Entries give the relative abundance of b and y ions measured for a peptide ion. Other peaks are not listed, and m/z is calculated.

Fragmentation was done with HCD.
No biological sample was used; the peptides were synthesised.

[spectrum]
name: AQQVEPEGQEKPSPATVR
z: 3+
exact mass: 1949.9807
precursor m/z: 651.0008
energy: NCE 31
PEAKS
1395.723 : 44 "y_13"
876.450 : 395 "y_16(2+)"
855.505 : 35 "y_8"
812.420 : 410 "y_15(2+)"
762.886 : 335 "y_14(2+)"
727.410 : 284 "y_7"
698.365 : 1000 "y_13(2+)"
649.839 : 27 "y_12(2+)"
585.317 : 80 "y_11(2+)"
556.273 : 43 "b_5"
543.325 : 56 "y_5"
427.230 : 72 "b_4"
364.208 : 23 "y_7(2+)"
328.162 : 224 "b_3"
200.103 : 358 "b_2"
175.119 : 57 "y_1"

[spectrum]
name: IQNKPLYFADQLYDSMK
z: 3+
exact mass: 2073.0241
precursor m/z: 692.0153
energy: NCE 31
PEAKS
1590.751 : 174 "y_13"
1493.698 : 23 "y_12"
1380.614 : 89 "y_11"
1318.679 : 26 "b_11"
1217.551 : 239 "y_10"
1190.620 : 67 "b_10"
1075.594 : 38 "b_9"
1070.482 : 544 "y_9"
1004.556 : 99 "b_8"
999.445 : 646 "y_8"
980.977 : 17 "y_16(2+)"
916.948 : 65 "y_15(2+)"
884.418 : 260 "y_7"
859.927 : 46 "y_14(2+)"
857.488 : 371 "b_7"
795.879 : 63 "y_13(2+)"
756.360 : 691 "y_6"
694.425 : 165 "b_6"
690.811 : 8 "y_11(2+)"
659.843 : 30 "b_11(2+)"
643.276 : 1000 "y_5"
595.814 : 78 "b_10(2+)"
581.341 : 49 "b_5"
538.300 : 49 "b_9(2+)"
502.782 : 53 "b_8(2+)"
500.226 : 13 "y_8(2+)"
484.288 : 75 "b_4"
480.212 : 486 "y_4"
442.713 : 12 "y_7(2+)"
429.248 : 70 "b_7(2+)"
365.185 : 568 "y_3"
356.193 : 119 "b_3"
347.716 : 17 "b_6(2+)"
322.141 : 15 "y_5(2+)"
278.153 : 157 "y_2"
242.150 : 618 "b_2"
147.113 : 214 "y_1"

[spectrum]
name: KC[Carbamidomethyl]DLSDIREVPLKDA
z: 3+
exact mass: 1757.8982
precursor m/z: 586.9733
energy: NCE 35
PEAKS
1242.669 : 47 "y_11"
1216.599 : 112 "b_10"
1040.610 : 48 "y_9"
927.526 : 64 "y_8"
815.909 : 117 "y_14(2+)"
777.919 : 64 "b_13(2+)"
735.894 : 74 "y_13(2+)"
719.303 : 724 "b_6"
713.872 : 539 "b_12(2+)"
657.330 : 544 "b_11(2+)"
608.803 : 1000 "b_10(2+)"
604.276 : 42 "b_5"
578.322 : 117 "y_10(2+)"
559.269 : 392 "b_9(2+)"
543.314 : 263 "y_5"
520.809 : 435 "y_9(2+)"
517.244 : 114 "b_4"
494.748 : 56 "b_8(2+)"
404.160 : 223 "b_3"
333.177 : 648 "y_3"
289.133 : 247 "b_2"
205.082 : 675 "y_2"

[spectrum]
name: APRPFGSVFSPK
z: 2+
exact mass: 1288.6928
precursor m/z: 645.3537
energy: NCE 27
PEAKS
1046.542 : 812 "b_10"
965.509 : 140 "y_9"
959.510 : 320 "b_9"
812.441 : 188 "b_8"
713.373 : 41 "b_7"
609.835 : 24 "y_11(2+)"
572.301 : 28 "b_11(2+)"
561.309 : 50 "y_10(2+)"
523.775 : 69 "b_10(2+)"
480.259 : 32 "b_9(2+)"
478.266 : 64 "y_4"
406.724 : 27 "b_8(2+)"
331.198 : 273 "y_3"
325.198 : 133 "b_3"
244.166 : 1000 "y_2"
169.097 : 23 "b_2"
147.113 : 135 "y_1"

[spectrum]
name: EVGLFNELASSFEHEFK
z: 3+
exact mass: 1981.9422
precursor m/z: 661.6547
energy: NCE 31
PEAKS
1437.664 : 65 "y_12"
1323.622 : 98 "y_11"
1194.579 : 306 "y_10"
1081.495 : 657 "y_9"
1010.458 : 612 "y_8"
923.426 : 238 "y_7"
877.923 : 513 "y_15(2+)"
849.412 : 70 "y_14(2+)"
836.394 : 142 "y_6"
792.870 : 1000 "y_13(2+)"
789.378 : 57 "b_7"
719.336 : 525 "y_12(2+)"
689.325 : 111 "y_5"
662.314 : 296 "y_11(2+)"
597.793 : 187 "y_10(2+)"
560.283 : 205 "y_4"
541.251 : 166 "y_9(2+)"
505.733 : 113 "y_8(2+)"
462.217 : 52 "y_7(2+)"
423.224 : 76 "y_3"
399.224 : 27 "b_4"
294.181 : 219 "y_2"
286.140 : 129 "b_3"
229.118 : 239 "b_2"
147.113 : 80 "y_1"

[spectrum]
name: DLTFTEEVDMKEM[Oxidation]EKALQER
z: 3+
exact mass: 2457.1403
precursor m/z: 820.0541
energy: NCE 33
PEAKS
1408.692 : 62 "y_11"
1277.652 : 59 "y_10"
1149.557 : 189 "y_9"
1115.522 : 301 "y_18(2+)"
1064.998 : 407 "y_17(2+)"
1020.514 : 156 "y_8"
991.464 : 822 "y_16(2+)"
940.940 : 480 "y_15(2+)"
876.419 : 441 "y_14(2+)"
873.479 : 193 "y_7"
811.897 : 446 "y_13(2+)"
762.363 : 349 "y_12(2+)"
744.436 : 274 "y_6"
704.850 : 507 "y_11(2+)"
655.303 : 91 "b_11(2+)"
639.330 : 198 "y_10(2+)"
616.341 : 441 "y_5"
578.282 : 96 "b_5"
575.282 : 106 "y_9(2+)"
545.304 : 232 "y_4"
432.220 : 246 "y_3"
330.166 : 647 "b_3"
304.162 : 128 "y_2"
229.118 : 1000 "b_2"
175.119 : 594 "y_1"

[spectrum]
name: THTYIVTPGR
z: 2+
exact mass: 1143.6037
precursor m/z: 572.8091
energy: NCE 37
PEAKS
1043.563 : 6 "y_9"
906.504 : 677 "y_8"
805.457 : 447 "y_7"
715.377 : 8 "b_6"
642.393 : 214 "y_6"
616.309 : 15 "b_5"
529.309 : 202 "y_5"
522.285 : 20 "y_9(2+)"
503.225 : 29 "b_4"
430.241 : 90 "y_4"
340.162 : 155 "b_3"
329.193 : 135 "y_3"
239.114 : 1000 "b_2"
232.140 : 7 "y_2"
175.119 : 80 "y_1"

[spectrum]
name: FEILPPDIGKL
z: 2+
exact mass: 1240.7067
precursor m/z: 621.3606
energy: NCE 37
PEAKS
1094.646 : 5 "y_10"
965.603 : 25 "y_9"
852.519 : 78 "y_8"
739.435 : 948 "y_7"
642.382 : 148 "y_6"
545.329 : 30 "y_5"
503.286 : 5 "b_4"
430.302 : 61 "y_4"
390.202 : 173 "b_3"
370.221 : 91 "y_7(2+)"
321.695 : 8 "y_6(2+)"
317.218 : 50 "y_3"
277.118 : 1000 "b_2"
260.197 : 27 "y_2"
132.102 : 9 "y_1"

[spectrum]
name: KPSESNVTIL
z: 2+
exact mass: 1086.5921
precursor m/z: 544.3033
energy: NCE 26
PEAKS
959.504 : 4 "y_9"
956.505 : 387 "b_9"
843.421 : 1000 "b_8"
742.373 : 361 "b_7"
643.305 : 121 "b_6"
529.262 : 11 "b_5"
478.756 : 51 "b_9(2+)"
442.230 : 15 "b_4"
422.214 : 268 "b_8(2+)"
371.690 : 57 "b_7(2+)"
346.234 : 35 "y_3"
322.156 : 11 "b_6(2+)"
313.187 : 6 "b_3"
245.186 : 332 "y_2"
226.155 : 15 "b_2"
132.102 : 182 "y_1"

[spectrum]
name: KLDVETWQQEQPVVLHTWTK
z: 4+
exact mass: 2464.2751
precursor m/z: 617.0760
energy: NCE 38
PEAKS
1080.620 : 1000 "y_9"
1000.510 : 115 "b_8"
983.567 : 210 "y_8"
884.499 : 813 "y_7"
872.451 : 346 "b_7"
785.430 : 847 "y_6"
733.394 : 63 "y_12(2+)"
686.372 : 990 "b_6"
672.346 : 832 "y_5"
669.364 : 251 "y_11(2+)"
585.324 : 453 "b_5"
540.814 : 499 "y_9(2+)"
535.287 : 653 "y_4"
492.287 : 37 "y_8(2+)"
456.282 : 323 "b_4"
442.753 : 160 "y_7(2+)"
436.729 : 36 "b_7(2+)"
434.240 : 486 "y_3"
393.219 : 48 "y_6(2+)"
357.213 : 296 "b_3"
336.677 : 122 "y_5(2+)"
248.160 : 539 "y_2"
242.186 : 104 "b_2"
147.113 : 338 "y_1"

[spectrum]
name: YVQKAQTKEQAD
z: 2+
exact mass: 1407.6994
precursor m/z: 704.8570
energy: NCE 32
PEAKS
1146.575 : 291 "y_10"
1076.573 : 143 "b_9"
1018.516 : 750 "y_9"
947.531 : 141 "b_8"
890.421 : 1000 "y_8"
819.384 : 364 "y_7"
718.388 : 306 "b_6"
691.326 : 464 "y_6"
638.338 : 376 "b_11(2+)"
623.325 : 264 "y_11(2+)"
602.820 : 437 "b_10(2+)"
590.330 : 251 "b_5"
590.278 : 173 "y_5"
573.791 : 615 "y_10(2+)"
538.790 : 154 "b_9(2+)"
519.293 : 126 "b_4"
509.762 : 190 "y_9(2+)"
462.183 : 84 "y_4"
391.198 : 656 "b_3"
333.140 : 176 "y_3"
263.139 : 780 "b_2"
205.082 : 225 "y_2"
134.045 : 158 "y_1"